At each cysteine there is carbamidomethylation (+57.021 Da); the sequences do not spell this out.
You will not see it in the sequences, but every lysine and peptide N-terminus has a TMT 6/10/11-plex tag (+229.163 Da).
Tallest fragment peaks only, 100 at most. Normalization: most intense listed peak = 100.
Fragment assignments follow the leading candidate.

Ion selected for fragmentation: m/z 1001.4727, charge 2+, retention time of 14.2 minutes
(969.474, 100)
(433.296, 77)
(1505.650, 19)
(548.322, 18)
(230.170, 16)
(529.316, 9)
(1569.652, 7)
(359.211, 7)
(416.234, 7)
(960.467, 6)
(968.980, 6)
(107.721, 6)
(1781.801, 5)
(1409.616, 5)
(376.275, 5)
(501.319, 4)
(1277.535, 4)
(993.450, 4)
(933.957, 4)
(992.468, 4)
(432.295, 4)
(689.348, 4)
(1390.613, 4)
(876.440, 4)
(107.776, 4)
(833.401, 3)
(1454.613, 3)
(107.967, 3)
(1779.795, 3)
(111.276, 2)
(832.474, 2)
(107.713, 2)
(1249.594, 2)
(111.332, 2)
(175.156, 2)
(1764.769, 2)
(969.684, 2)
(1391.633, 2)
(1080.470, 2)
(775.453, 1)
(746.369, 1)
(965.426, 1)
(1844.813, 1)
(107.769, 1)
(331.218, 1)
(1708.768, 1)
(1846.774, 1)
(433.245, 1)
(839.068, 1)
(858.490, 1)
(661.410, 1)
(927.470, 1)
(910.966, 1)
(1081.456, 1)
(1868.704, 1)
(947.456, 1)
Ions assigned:
376.275 y1 +K
433.296 y2 +G
548.322 y3 +N[Deamidated]
661.410 y4 +L
775.453 y5 +N
359.211 b1 +E
416.234 b2 +G
529.316 b3 +I
689.348 b4 +C
746.369 b5 +G
833.401 b6 +S
1080.470 b8 +CS
1454.613 b11 +M[Oxidation]NL
1569.652 b12 +N[Deamidated]
858.490 y6-CH4SO
1277.535 b10-CH4SO
1505.650 b12-CH4SO
331.218 a1
501.319 a3
969.474 p-CH4SO(2+)
992.468 p-H2O(2+)
230.170 tag ion
Likeliest peptide: EGICGSCSM[Oxidation]NLN[Deamidated]GK
Conf.: confident, 99%
Chemical formula: C74[13C]8H138N20[15N]2O29S3
Calculated mass: 2000.9371 Da
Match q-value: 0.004
Measured neutral mass: 2000.931 Da
Stretches of unproven order: C7-S8

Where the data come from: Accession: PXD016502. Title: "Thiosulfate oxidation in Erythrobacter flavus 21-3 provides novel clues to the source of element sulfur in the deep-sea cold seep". In terms of species, the sample is from Qipengyuania flava. The sample: strain: 21-3; genome: CP032228; material: cells; genotype: wild type; medium: 2216E marine broth in artificial seawater. The digesting enzyme was trypsin. Mass spectrometer Q Exactive Plus, fragmentation HCD.